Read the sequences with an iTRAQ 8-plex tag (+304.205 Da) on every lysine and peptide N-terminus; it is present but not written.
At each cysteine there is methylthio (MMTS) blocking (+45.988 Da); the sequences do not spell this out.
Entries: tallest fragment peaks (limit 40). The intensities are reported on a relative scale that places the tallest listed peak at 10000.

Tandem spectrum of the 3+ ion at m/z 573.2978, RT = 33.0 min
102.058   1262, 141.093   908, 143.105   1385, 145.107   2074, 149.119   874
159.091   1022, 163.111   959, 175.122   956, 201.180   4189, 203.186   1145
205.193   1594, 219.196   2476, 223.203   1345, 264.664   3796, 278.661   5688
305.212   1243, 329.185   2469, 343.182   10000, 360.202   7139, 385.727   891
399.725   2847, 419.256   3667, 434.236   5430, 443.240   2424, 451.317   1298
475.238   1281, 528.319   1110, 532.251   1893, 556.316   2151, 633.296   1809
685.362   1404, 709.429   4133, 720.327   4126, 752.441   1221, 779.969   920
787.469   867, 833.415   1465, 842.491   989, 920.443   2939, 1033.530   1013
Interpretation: GGHELSLSTGN[+0.9840]AGGR [almost certain, 98%]
Modified residues: deamidation on N11 | Formula: C63[13C]7H116N23[15N]O26 | Calculated monoisotopic mass: 1716.8698 Da | Precursor error: +1.0 ppm | Measured neutral mass: 1716.872 Da | Residues the ladder does not order: G1-G2, G10-N11, A12-G14
Ion assignments: 175.12 = y1, 360.20 = y4, 532.25 = y6, 633.30 = y7, 720.33 = y8, 833.42 = y9, 920.44 = y10, 1033.53 = y11, 419.26 = b2, 556.32 = b3, 278.66 = b3²⁺, 685.36 = b4, 343.18 = b4²⁺, 399.73 = b5²⁺, 443.24 = b6²⁺, 434.24 = b6-H2O²⁺, 528.32 = a3, 305.21 = intact tag

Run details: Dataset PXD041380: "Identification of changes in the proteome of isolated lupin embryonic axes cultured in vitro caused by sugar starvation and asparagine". The study's record names Lupinus albus and Lupinus mutabilis. Conditions of this sample: material: embryonic axes; time: 96 h in vitro culture; medium: Heller medium. Protein digestion was performed with trypsin. Instrument | Q Exactive.